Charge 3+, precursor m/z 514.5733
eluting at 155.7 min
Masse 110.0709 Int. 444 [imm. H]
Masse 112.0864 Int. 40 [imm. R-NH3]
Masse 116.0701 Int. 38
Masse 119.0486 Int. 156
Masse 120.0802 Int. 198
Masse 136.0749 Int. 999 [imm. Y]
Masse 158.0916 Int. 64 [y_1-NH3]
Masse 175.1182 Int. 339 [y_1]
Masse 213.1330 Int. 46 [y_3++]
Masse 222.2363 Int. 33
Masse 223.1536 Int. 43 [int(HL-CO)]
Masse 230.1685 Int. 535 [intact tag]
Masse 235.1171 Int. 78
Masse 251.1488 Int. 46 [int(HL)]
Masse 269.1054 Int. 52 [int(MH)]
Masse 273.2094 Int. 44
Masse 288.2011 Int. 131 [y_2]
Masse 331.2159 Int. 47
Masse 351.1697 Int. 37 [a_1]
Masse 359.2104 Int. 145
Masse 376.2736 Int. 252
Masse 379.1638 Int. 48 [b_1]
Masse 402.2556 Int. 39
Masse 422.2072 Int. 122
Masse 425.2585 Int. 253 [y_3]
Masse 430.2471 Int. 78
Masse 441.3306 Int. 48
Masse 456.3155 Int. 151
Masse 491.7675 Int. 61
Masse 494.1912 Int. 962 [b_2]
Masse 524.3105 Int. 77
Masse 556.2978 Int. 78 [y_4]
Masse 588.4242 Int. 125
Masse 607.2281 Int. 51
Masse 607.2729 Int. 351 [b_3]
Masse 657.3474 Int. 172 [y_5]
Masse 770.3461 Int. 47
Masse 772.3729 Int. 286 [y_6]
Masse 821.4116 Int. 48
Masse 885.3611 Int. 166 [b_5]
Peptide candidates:
  [TMT6plex]-C[Methylthio]DIYDTMHLR (prob. 99%)
Elemental formula: C62[13C]4H105N16[15N]O19S3
Monoisotopic mass: 1540.7039 Da
Precursor mass error: -3.8 ppm
Share of listed intensity explained: 73%
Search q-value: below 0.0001
Measured neutral mass: 1540.698 Da
Stretches of unproven order: none

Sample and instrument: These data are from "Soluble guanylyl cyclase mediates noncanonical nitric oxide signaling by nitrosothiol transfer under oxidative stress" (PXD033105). The study's record names Mus musculus and Rattus norvegicus. The proteins had been digested by trypsin. MS/MS acquired on Q Exactive HF.